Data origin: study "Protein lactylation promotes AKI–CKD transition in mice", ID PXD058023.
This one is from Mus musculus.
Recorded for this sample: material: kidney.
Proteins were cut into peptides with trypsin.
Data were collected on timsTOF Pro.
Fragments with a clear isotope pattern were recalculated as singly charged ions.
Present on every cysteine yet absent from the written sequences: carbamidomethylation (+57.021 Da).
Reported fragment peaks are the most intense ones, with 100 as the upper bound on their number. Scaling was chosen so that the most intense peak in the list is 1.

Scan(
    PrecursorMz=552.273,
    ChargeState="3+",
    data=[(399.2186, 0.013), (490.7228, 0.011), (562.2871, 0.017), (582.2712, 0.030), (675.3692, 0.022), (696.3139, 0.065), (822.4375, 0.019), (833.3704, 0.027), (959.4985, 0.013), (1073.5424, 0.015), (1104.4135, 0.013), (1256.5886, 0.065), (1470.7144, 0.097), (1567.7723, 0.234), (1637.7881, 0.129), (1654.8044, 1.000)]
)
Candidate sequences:
1. SPK(+86.04)YIFHNFMER [75%]
2. something else [25%]
Measured neutral mass: 1653.797 Da
Fragment matches: 1654.8044 is p, 1567.7723 is y11, 1470.7144 is y10, 1256.5886 is y9, 696.3139 is y5, 582.2712 is y4, 833.3704 is y6, 675.3692 is b5, 822.4375 is b6, 562.2871 is b4, 1073.5424 is b8, 399.2186 is b3, 959.4985 is b7, 490.7228 is y7++